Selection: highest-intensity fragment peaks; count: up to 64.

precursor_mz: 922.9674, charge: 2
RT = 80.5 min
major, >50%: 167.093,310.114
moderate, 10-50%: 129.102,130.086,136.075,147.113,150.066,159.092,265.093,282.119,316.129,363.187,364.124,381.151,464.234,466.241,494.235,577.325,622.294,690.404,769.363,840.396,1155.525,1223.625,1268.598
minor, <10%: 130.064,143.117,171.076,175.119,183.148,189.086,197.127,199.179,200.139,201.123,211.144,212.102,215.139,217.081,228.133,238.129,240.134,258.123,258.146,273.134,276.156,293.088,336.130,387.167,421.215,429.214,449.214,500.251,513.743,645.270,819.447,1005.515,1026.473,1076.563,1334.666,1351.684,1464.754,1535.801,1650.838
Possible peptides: {"(cam)-HDAIQFAWELLTSEK": "75%", "H(cam)DAIQFAWELLTSEK": "15%"}
Localization is not certain.
Neutral mass: 1843.920 Da
Fragment annotation, taking the likeliest candidate: 129.10 (y1-H2O); 130.09 (y1-NH3); 147.11 (y1); 159.09 (W immonium); 167.09 (a1); 171.08 (int. TS-H2O); 189.09 (int. TS); 197.13 (int. LT-H2O); 215.14 (int. LT); 217.08 (int. SE); 258.12 (int. AW); 258.15 (y2-H2O); 276.16 (y2); 282.12 (a2); 310.11 (b2); 316.13 (int. WE); 363.19 (y3); 381.15 (b3); 387.17 (int. AWE); 429.21 (int. WEL); 464.23 (y4); 466.24 (a4); 494.24 (b4); 500.25 (int. AWEL); 513.74 (b8²⁺); 577.33 (y5); 622.29 (b5); 690.40 (y6); 769.36 (b6); 819.45 (y7); 840.40 (b7); 1005.52 (y8); 1026.47 (b8); 1076.56 (y9); 1155.53 (b9); 1223.63 (y10); 1268.60 (b10); 1334.67 (y11-NH3); 1351.68 (y11); 1464.75 (y12); 1535.80 (y13); 1650.84 (y14)

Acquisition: Organism of origin: Escherichia coli. Proteolytic enzyme: trypsin. Instrument: Q Exactive; fragmentation: HCD.